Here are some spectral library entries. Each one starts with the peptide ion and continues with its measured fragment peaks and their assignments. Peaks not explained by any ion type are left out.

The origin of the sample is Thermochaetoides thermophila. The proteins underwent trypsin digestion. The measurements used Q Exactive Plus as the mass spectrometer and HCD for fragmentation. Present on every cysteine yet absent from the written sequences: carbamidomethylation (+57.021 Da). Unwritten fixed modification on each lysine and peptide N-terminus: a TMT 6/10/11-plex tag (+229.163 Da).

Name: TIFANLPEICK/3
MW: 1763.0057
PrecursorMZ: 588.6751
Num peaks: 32
120.081 41 Imm-F
133.042 10 Imm-C(cam)
186.087 31 int(AN)
199.107 115 int(PE-CO)
227.102 229 int(PE)
230.169 78 intact tag
268.656 31 y_2++
325.198 22 y_3++
331.217 39 b_1
340.186 50 int(LPE)
376.275 177 y_1
416.305 16 a_2
429.239 29 y_5-H2O++
438.245 223 y_5++
444.301 144 b_2
536.305 507 y_2
563.375 18 a_3
591.369 215 b_3
634.412 22 a_4
649.389 352 y_3
662.406 312 b_4
748.454 104 a_5
760.420 63 y_4-H2O
776.449 999 b_5
778.433 207 y_4
857.474 18 y_5-H2O
861.538 84 a_6
872.511 18 b_6-NH3
875.484 599 y_5
889.532 293 b_6
1098.599 20 b_8-NH3
1115.629 56 b_8
Reliability: 99%

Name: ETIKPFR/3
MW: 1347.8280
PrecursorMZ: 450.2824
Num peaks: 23
112.087 60 Imm-R-NH3
120.080 110 Imm-F
158.092 88 y_1-NH3
175.119 543 y_1
230.170 490 intact tag
305.160 98 y_2-NH3
331.217 56 a_1
359.211 143 b_1
388.752 39 y_4++
402.212 257 y_3-NH3
419.239 163 y_3
444.278 44 precursor-H2O+++
445.294 57 y_5++
460.257 196 b_2
465.803 999 b_4++
495.817 236 y_6++
514.330 31 b_5++
545.349 35 a_3
572.396 30 int(TIK)
573.341 124 b_3
587.863 262 b_6++
759.472 63 y_4-NH3
990.626 42 y_6
Reliability: 99%

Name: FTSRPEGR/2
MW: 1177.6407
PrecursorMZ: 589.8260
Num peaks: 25
112.086 38 Imm-R-NH3
157.108 43 y_1-H2O
158.091 22 y_1-NH3
175.119 130 y_1
230.170 189 intact tag
232.140 247 y_2
284.122 24 int(PEG)
349.241 31 a_1
351.188 18 y_6++
361.212 29 b_4++
377.237 44 b_1
440.225 21 y_4-H2O
458.235 89 y_4
474.262 35 b_6++
502.773 64 b_7++
565.316 24 b_3
580.821 391 precursor-H2O++
581.314 999 precursor-NH3++
704.394 83 b_4-NH3
721.418 54 b_4
785.389 23 y_7-NH3
802.415 41 y_7
919.514 32 a_6
930.487 57 b_6-NH3
947.514 191 b_6
Reliability: 98%

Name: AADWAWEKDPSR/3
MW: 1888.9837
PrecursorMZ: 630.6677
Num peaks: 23
159.091 78 Imm-W
175.119 219 y_1
230.170 207 intact tag
301.207 30 b_1
341.193 51 y_3-H2O
342.176 43 y_3-NH3
359.203 830 y_3
459.276 76 a_3
474.230 24 y_4
487.271 261 b_3
600.317 115 y_8-H2O++
602.333 27 int(EKD)
624.663 33 precursor-H2O+++
673.346 57 b_4
702.365 271 y_9++
708.887 50 b_8++
744.385 100 b_5
766.400 999 b_9++
788.412 29 int(WEKD)
795.397 24 y_11++
858.438 44 b_11++
858.940 53 b_11++ iso1
1059.505 36 b_7
Reliability: 99%

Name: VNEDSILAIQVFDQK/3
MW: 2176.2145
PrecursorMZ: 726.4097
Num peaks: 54
101.070 11 Imm-Q
120.080 64 Imm-F
157.133 43 int(LA-CO)
185.128 61 int(LA)
200.139 41 int(QV-CO)
219.148 21 int(VF-CO)
228.134 36 int(QV)
230.169 114 intact tag
235.107 12 int(FD-CO)
242.149 106 int(IQ)
247.143 11 int(VF)
263.101 18 int(FD)
313.186 45 int(AIQ)
329.237 19 b_1
341.217 12 int(IQV)
375.203 11 y_4-NH3++
376.274 232 y_1
383.717 19 y_4++
412.255 14 int(AIQV)
443.279 24 b_2
487.306 93 y_2-NH3
488.274 32 y_6-H2O++
490.229 11 int(QVFD)
504.333 450 y_2
572.322 24 b_3
601.349 13 y_3-H2O
602.334 22 y_3-NH3
619.359 330 y_3
687.349 115 b_4
748.421 32 y_4-H2O
749.408 25 y_4-NH3
756.371 182 b_5-H2O
766.428 781 y_4
774.381 454 b_5
847.489 13 y_5-H2O
859.472 78 a_6
865.496 422 y_5
869.454 69 b_6-H2O
887.465 999 b_6
972.554 16 a_7
975.540 54 y_6-H2O
976.528 118 y_6-NH3
982.529 14 b_7-H2O
993.555 223 y_6
1000.549 411 b_7
1043.587 22 a_8
1054.560 11 b_8-NH3
1071.585 739 b_8
1106.643 65 y_7
1156.673 13 a_9
1177.675 50 y_8
1184.669 155 b_9
1312.724 47 b_10
1411.786 14 b_11
Reliability: 99%

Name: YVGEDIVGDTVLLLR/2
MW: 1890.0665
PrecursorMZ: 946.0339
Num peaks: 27
136.075 109 Imm-Y
175.119 375 y_1
230.170 999 intact tag
365.238 203 a_1
393.233 526 b_1
464.306 78 a_2
492.300 259 b_2
521.327 241 a_3
549.321 108 b_3
678.367 106 b_4
714.485 542 y_6
793.393 648 b_5
886.535 216 y_8
906.474 307 b_6
937.036 180 precursor-H2O++
985.610 176 y_9
1005.545 183 b_7
1098.686 453 y_10
1177.591 370 b_9
1213.715 166 y_11
1260.626 89 b_10-H2O
1278.636 79 b_10
1359.689 91 b_11-H2O
1377.703 93 b_11
1399.778 413 y_13
1490.788 97 b_12
1498.842 292 y_14
Reliability: 90%